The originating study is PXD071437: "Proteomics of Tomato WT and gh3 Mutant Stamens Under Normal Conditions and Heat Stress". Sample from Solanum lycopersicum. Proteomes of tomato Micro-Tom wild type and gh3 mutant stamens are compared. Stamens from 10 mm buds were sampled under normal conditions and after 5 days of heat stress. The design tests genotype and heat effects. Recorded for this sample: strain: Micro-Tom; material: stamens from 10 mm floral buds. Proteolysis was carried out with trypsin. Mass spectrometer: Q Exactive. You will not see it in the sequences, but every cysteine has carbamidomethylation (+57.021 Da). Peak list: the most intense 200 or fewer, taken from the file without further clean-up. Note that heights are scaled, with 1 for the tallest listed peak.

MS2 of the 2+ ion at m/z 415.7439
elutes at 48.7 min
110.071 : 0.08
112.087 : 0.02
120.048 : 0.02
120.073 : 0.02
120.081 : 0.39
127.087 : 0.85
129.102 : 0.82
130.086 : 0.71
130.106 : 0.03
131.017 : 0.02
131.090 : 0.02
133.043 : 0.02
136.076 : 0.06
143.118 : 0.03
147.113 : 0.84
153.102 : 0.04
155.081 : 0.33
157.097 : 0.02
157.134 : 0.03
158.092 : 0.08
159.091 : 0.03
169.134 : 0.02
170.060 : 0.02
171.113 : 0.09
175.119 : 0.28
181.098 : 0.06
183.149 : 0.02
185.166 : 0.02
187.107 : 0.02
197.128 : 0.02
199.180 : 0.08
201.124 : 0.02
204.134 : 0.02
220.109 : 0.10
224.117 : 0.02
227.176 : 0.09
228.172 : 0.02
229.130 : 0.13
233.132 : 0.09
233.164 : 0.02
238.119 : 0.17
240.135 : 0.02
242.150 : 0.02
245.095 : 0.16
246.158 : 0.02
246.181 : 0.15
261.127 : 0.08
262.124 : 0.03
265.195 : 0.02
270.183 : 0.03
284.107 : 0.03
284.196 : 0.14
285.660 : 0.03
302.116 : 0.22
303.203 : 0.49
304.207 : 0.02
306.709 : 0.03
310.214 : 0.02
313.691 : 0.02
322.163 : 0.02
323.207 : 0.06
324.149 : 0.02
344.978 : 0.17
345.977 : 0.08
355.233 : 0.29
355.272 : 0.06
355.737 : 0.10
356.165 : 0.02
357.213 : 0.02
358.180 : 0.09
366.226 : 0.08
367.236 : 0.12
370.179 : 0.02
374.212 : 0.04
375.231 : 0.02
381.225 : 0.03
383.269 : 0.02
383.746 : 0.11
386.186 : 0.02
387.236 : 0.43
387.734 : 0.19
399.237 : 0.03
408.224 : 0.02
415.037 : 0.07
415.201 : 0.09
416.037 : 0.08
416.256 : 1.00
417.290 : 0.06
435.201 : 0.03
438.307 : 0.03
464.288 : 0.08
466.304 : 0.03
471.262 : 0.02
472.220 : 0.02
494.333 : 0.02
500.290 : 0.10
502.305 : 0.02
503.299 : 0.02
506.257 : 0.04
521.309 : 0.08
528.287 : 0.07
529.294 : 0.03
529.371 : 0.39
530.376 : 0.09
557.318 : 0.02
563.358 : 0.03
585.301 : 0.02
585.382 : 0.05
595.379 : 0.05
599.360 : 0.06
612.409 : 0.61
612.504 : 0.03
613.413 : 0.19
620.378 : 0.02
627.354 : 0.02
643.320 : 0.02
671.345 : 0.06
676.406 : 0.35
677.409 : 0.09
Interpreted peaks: 127.09 -> a2, 129.10 -> y1-H2O, 130.09 -> y1-NH3, 130.11 -> y1-H2O M+1, 131.09 -> y1-NH3 M+1, 143.12 -> int LG-CO, 147.11 -> y1, 155.08 -> b2, 157.10 -> int GV, 171.11 -> int LG, 199.18 -> int LL-CO, 227.18 -> int LL, 228.17 -> y2-H2O, 233.13 -> int M(ox)L-CO, 238.12 -> b3-CH4SO, 245.10 -> int PM(ox), 246.18 -> y2, 261.13 -> int M(ox)L, 270.18 -> int LGV, 284.11 -> b3-H2O, 284.20 -> int LLG, 302.12 -> b3, 303.20 -> y3, 304.21 -> y3 M+1, 355.23 -> y7-CH4SO++, 355.74 -> y7-CH4SO++ M+1, 358.18 -> int PM(ox)L, 374.21 -> int M(ox)LL, 383.75 -> prec-CH4SO++, 387.24 -> y7++, 387.73 -> y7++ M+1, 464.29 -> b5-CH4SO, 471.26 -> int PM(ox)LL, 500.29 -> a5, 521.31 -> b6-CH4SO, 528.29 -> b5, 529.29 -> b5 M+1, 529.37 -> y5, 530.38 -> y5 M+1, 585.30 -> b6, 612.41 -> y6-CH4SO, 613.41 -> y6-CH4SO M+1, 620.38 -> b7-CH4SO, 627.35 -> int PM(ox)LLGV, 676.41 -> y6, 677.41 -> y6 M+1
Peptide matches: {"GPM(ox)LLGVK": "near certain"}
Modified residues: oxidation on M3; Chemical formula: C37H67N9O10S; Error: +0.1 ppm; Share of listed intensity explained: 67%; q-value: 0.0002; Order not shown by the fragments: none